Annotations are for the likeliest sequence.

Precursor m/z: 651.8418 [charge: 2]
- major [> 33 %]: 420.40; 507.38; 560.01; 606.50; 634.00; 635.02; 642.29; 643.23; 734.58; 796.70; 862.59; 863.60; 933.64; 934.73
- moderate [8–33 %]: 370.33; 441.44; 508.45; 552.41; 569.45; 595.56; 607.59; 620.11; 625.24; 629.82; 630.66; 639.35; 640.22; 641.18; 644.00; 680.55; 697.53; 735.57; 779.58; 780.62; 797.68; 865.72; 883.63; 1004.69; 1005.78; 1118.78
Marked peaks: [(420.40, "y4"), (507.38, "y5"), (606.50, "y6"), (734.58, "y7"), (862.59, "y8"), (933.64, "y9"), (1004.69, "y10"), (1118.78, "y11"), (560.01, "y11^2"), (595.56, "y12^2"), (370.33, "b4"), (441.44, "b5"), (569.45, "b6"), (697.53, "b7"), (796.70, "b8"), (883.63, "b9"), (552.41, "b6-NH3"), (680.55, "b7-NH3"), (779.58, "b8-NH3"), (643.23, "parent-H2O^2"), (508.45, "y5 iso1"), (607.59, "y6 iso1"), (735.57, "y7 iso1"), (780.62, "b8-NH3 iso1"), (797.68, "b8 iso1"), (863.60, "y8 iso1"), (934.73, "y9 iso1"), (1005.78, "y10 iso1")]
Suggested sequence: IANAAQQVSSASR (high)
Calculated mass: 1301.6688 Da; Mass error: +0.2 ppm; Explained intensity: 79%; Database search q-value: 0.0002; Residues whose order the peaks leave open: S10-R13

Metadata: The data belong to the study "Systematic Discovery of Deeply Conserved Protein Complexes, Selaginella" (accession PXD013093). Taxon: Selaginella moellendorffii. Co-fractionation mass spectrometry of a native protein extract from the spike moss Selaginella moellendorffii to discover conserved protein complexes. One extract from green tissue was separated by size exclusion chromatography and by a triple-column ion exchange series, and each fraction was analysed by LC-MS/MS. The sample: run type: fraction series; material: green tissue; extract: native protein extract, size exclusion chromatography; fraction: SEC fraction 04. Enzymatic digestion was performed using trypsin. These spectra were measured on Orbitrap Fusion Lumos. MS2 resolution: low (0.5 m/z tolerance).